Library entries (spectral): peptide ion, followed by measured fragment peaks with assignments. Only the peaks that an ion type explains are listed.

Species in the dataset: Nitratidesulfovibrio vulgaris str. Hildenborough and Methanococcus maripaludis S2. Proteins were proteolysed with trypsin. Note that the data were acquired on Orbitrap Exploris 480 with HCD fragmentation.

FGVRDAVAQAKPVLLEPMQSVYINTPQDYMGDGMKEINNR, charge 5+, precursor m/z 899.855
101.071 5 imm(Q)
136.076 18 imm(Y)
198.088 7 internal QS-H2O
201.106 4 internal PM-CO
216.098 7 internal QS
229.100 5 internal PM
310.213 4 internal PVL
341.146 4 internal PQD
357.160 21 internal PMQ
403.206 4 y3
444.191 5 internal PMQS
516.290 5 y4
552.341 5 internal PVLLE
565.660 5 b16+++
589.932 7 y15+++
645.332 5 y5
670.380 4 b13++
713.388 15 b20+++
726.921 10 b14++
745.401 11 b7
783.465 18 b15++
816.438 8 b8
838.979 4 b16-H2O++
847.986 100 b16++
884.396 63 y15++
934.925 18 y16++
944.496 9 b9
961.496 13 y8
962.032 26 b18++
982.937 11 y17-H2O++
983.434 18 y17-NH3++
991.941 44 y17++
1015.534 14 b10
1026.064 7 b19++
1039.976 9 y18-NH3++
1048.486 25 y18++
1060.576 26 b20-H2O++
1069.583 10 b20++
1110.111 5 b21-H2O++
1119.116 13 b21++
1121.015 7 y19-H2O++
1121.505 15 y19-NH3++
1130.017 51 y19++
1133.543 8 y10
1143.631 8 b11
1179.554 6 y20++
1200.644 9 b22++
1214.556 4 y21-NH3++
1223.063 11 y21++
1264.577 5 y11
1427.655 5 y12
Match confidence: confident, 99%

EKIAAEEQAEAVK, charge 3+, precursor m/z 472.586
101.071 26 imm(Q)
102.055 82 a1
129.103 100 y1-H2O
130.087 24 y1-NH3
147.113 77 y1
240.136 25 b2-H2O
246.183 18 y2
258.147 12 b2
272.126 24 internal AAE
314.178 12 y6-H2O++
317.219 30 y3
353.222 13 b3-H2O
424.258 33 b4-H2O
446.265 31 y4
495.296 38 b5-H2O
517.301 95 y5
624.341 23 b6-H2O
628.332 36 y6-NH3
642.352 18 b6
645.359 41 y6
774.403 21 y7
Match confidence: confident, 99%

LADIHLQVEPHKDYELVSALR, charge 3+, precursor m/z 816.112
102.055 10 imm(E)
110.071 37 imm(H)
136.076 26 imm(Y)
157.134 14 a2
175.119 16 y1
185.129 13 b2
235.120 20 internal PH
251.151 22 internal IH
300.156 65 b3
363.216 11 internal PHK
446.274 18 y4
522.305 24 a5
545.343 17 y5
550.300 46 b5
597.330 33 y10++
658.427 23 y6
663.385 34 b6
665.862 22 y11++
691.385 24 b12++
714.388 100 y12++
716.394 26 y18+++
748.899 15 b13++
754.737 21 y19+++
769.903 14 y13-H2O++
778.417 20 y20+++
787.469 21 y7
791.444 20 b7
810.109 12 precursor-H2O+++
810.440 20 precursor-NH3+++
828.444 16 y14++
883.468 16 y15-H2O++
883.964 34 y15-NH3++
890.511 18 b8
892.476 40 y15++
949.016 80 y16++
1017.546 74 y17++
1019.549 51 b9
1065.560 73 y9
1131.607 18 y19++
1193.656 36 y10
1427.772 15 y12
Match confidence: confident, 99%

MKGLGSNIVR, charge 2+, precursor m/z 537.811
104.054 9 imm(M)
175.121 24 y1
260.145 8 b2
327.204 4 internal NIV
472.290 30 y9++
588.348 26 y5
645.371 26 y6
758.455 10 y7
815.478 100 y8
943.576 8 y9
Match confidence: confident, 99%